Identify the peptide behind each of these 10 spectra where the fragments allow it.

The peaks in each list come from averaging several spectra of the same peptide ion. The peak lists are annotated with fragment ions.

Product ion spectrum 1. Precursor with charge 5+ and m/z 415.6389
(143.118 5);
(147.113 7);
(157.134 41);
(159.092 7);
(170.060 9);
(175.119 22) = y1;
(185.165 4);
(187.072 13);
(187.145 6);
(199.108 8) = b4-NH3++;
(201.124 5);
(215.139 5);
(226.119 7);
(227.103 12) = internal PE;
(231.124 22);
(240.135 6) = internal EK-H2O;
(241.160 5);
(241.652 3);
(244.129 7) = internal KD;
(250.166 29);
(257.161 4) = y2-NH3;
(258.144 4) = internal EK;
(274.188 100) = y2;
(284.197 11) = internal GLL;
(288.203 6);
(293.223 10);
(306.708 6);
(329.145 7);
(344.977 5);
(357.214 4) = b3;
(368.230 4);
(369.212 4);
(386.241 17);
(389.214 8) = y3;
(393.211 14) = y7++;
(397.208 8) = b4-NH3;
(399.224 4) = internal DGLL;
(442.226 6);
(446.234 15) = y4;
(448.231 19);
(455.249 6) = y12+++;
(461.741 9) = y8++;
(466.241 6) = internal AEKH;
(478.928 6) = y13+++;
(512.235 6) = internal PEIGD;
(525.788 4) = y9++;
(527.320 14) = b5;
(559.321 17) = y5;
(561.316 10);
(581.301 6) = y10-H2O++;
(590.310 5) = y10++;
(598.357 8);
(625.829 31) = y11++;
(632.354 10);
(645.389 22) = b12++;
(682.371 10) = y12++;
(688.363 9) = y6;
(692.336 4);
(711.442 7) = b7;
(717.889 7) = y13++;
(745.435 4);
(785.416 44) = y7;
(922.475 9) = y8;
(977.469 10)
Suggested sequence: LKDGLLAIAEKHPEIGDVR 0.99
Protein: 4-aminobutyrate aminotransferase GabT (gabT, P22256)

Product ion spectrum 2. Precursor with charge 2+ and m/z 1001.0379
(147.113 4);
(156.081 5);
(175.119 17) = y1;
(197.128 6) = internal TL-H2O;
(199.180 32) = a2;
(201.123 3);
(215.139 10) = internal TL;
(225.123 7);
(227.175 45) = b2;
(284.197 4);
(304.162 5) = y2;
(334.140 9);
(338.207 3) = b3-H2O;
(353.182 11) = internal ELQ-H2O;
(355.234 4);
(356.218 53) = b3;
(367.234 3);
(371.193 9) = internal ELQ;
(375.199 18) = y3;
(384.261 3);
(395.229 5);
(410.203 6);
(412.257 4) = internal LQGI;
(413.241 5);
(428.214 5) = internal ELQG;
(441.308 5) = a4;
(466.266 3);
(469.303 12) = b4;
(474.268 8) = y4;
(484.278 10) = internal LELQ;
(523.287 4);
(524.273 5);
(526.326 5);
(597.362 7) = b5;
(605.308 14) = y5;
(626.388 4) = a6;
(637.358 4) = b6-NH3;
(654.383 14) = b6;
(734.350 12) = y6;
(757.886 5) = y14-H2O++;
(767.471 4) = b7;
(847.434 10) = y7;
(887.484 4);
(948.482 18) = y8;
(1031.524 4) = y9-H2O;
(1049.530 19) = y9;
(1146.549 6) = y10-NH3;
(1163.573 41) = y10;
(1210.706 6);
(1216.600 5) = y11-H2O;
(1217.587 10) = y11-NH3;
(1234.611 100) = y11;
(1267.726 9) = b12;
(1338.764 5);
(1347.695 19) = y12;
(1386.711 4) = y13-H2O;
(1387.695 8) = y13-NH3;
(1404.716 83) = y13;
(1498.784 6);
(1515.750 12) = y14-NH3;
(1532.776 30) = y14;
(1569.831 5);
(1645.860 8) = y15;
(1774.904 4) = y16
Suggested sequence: LLELQGIANTTLEMVAER 0.99
Protein: HTH-type transcriptional regulator YjdC (yjdC, P0ACU7)

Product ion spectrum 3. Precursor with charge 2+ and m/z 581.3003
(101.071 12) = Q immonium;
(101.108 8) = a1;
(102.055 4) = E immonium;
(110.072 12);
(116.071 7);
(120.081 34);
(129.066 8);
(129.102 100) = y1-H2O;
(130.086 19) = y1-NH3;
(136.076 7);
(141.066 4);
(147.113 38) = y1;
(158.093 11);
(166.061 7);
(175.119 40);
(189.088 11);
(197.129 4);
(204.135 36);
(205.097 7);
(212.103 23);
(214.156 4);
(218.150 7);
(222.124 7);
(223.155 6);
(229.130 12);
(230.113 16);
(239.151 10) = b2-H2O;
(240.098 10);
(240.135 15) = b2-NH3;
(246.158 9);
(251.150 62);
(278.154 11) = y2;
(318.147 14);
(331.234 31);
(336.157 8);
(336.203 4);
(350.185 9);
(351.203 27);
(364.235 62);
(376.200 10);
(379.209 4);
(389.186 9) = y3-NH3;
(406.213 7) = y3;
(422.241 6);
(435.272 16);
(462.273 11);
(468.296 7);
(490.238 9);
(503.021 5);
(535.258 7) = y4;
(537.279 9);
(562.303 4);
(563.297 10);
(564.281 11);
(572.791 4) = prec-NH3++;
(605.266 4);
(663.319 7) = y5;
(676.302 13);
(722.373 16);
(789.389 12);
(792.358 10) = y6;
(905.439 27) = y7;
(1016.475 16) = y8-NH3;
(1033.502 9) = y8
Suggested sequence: KQLEQEQMK 0.99
Protein: Large ribosomal subunit protein bL19 (rplS, P0A7K6)

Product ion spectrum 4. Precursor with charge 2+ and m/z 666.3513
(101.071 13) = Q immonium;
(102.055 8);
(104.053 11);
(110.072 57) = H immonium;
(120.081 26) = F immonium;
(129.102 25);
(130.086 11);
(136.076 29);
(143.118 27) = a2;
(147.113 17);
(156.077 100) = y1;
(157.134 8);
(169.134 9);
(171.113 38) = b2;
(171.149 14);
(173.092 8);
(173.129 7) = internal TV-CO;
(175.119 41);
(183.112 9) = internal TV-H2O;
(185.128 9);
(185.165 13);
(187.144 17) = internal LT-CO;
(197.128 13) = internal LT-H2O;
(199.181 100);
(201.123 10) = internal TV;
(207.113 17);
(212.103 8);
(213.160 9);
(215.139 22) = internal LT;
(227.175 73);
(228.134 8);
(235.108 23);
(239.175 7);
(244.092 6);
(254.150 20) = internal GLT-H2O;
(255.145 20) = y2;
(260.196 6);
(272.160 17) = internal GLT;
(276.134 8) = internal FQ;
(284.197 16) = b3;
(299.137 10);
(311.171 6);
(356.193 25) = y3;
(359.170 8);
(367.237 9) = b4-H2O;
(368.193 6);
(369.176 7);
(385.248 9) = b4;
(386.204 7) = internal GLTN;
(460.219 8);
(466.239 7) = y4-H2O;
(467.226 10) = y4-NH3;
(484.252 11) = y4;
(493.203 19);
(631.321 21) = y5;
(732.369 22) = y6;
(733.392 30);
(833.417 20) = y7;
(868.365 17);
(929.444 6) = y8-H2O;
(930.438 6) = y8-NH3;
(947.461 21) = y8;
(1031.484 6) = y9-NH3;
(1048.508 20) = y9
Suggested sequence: LGLTNTTFQTVH 0.99
Protein: D-alanyl-D-alanine carboxypeptidase DacC (dacC, P08506)

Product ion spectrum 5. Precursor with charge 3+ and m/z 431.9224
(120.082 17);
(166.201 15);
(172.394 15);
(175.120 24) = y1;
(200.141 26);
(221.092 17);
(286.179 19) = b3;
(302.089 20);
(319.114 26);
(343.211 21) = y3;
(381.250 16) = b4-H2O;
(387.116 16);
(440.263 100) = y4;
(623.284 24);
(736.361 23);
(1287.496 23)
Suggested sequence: LATLLNDIPPAR 0.90
Protein: Poly(A) polymerase I (pcnB, P0ABF1)

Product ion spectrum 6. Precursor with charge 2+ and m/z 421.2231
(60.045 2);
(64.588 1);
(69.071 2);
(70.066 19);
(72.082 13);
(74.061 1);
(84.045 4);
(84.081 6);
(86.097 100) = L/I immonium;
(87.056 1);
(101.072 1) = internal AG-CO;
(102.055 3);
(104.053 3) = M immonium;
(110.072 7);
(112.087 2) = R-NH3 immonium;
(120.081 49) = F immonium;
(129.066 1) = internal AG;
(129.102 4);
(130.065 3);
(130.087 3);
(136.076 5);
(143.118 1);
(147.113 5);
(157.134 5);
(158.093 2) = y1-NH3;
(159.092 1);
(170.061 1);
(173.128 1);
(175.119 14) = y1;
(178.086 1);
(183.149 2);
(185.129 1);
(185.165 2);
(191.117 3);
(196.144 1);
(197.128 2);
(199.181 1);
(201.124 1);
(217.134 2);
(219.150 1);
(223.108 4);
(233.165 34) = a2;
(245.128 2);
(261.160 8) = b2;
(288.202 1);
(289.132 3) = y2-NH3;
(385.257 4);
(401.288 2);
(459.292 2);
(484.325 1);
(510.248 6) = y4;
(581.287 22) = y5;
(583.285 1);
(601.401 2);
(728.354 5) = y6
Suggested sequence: LFAGFMR 0.98
Protein: S-ribosylhomocysteine lyase (luxS, P45578)

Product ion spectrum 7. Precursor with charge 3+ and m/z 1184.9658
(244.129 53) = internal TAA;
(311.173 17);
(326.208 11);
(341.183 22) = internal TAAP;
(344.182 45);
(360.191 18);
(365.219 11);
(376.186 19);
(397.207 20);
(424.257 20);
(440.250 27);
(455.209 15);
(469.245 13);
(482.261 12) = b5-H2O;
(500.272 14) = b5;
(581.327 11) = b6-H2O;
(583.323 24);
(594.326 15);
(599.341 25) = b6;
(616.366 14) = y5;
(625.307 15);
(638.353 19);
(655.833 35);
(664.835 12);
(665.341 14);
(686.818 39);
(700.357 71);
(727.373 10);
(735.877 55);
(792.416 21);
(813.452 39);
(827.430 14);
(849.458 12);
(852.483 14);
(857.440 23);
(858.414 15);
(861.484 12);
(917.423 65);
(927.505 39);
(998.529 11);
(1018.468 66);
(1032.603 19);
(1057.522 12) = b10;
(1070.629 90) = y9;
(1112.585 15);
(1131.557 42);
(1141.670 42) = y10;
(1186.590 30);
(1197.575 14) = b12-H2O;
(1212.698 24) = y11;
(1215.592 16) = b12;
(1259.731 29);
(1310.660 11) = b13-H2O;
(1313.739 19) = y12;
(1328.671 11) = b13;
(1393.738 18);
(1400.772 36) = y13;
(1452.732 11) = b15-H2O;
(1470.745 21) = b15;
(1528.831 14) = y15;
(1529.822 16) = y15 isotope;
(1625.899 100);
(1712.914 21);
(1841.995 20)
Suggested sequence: LGTEVVSDQQGTIAALLGASP[Oxidation]GASTAAPIMLNLLEK 0.90
Protein: Malate:quinone oxidoreductase (mqo, P33940)

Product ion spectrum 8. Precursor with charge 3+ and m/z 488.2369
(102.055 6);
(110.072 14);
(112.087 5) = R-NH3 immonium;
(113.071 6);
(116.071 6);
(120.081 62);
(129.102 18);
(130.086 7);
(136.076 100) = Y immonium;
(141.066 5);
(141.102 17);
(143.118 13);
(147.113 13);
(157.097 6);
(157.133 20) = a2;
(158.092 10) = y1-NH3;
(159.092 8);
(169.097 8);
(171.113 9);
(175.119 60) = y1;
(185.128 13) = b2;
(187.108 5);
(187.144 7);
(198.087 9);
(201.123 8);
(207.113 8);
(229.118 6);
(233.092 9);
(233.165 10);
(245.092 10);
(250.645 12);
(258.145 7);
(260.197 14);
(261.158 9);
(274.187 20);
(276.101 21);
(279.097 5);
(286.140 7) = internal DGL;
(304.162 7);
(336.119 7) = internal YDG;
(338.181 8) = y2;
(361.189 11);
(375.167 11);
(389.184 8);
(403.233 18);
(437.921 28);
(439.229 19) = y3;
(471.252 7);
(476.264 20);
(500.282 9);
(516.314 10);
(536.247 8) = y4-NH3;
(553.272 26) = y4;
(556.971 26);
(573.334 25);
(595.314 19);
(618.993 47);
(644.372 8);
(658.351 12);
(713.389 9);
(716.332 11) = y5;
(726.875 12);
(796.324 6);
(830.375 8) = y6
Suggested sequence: LAYDGLNYNTYR 0.99
Protein: Chaperone SurA (surA, P0ABZ6)

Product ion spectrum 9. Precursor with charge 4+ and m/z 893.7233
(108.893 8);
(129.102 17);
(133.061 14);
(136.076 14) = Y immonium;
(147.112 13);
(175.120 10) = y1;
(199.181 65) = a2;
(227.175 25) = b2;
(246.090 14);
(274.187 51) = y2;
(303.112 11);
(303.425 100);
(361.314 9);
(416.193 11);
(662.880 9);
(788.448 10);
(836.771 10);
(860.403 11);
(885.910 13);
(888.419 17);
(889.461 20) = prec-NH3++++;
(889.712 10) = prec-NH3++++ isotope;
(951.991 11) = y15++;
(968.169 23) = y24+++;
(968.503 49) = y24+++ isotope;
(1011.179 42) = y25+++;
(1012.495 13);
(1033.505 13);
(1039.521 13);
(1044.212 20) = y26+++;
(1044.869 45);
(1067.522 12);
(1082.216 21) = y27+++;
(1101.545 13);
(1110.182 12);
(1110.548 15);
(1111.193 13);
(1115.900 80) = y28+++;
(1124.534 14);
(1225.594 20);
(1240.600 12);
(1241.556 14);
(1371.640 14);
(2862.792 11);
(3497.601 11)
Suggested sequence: LITNVESQLAEIRSDLERQNQEYQVLLDVR 0.90

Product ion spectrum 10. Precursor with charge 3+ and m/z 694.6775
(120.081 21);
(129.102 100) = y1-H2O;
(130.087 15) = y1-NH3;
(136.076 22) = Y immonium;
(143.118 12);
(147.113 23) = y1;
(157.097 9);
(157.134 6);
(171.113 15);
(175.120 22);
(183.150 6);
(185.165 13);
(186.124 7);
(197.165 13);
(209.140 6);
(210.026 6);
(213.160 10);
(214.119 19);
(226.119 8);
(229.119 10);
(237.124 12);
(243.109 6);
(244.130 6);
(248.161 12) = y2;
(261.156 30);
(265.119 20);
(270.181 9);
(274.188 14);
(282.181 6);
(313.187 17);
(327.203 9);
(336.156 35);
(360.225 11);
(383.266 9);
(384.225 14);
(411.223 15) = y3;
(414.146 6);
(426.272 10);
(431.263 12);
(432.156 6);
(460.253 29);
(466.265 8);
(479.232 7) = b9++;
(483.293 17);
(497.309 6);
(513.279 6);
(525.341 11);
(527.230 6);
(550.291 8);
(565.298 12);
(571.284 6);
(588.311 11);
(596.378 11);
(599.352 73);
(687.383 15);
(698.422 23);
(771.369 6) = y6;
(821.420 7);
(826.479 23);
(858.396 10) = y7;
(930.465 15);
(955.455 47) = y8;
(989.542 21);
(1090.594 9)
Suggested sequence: KISVMGHGM[Oxidation]GIPSC[Carbamidomethyl]SIYTK 0.50; else KISVM[Oxidation]GHGMGIPSC[Carbamidomethyl]SIYTK 0.40
Protein: Purine nucleoside phosphorylase DeoD-type (deoD, P0ABP8)

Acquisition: The sample was prepared from Escherichia coli. The data were collected using HCD fragmentation.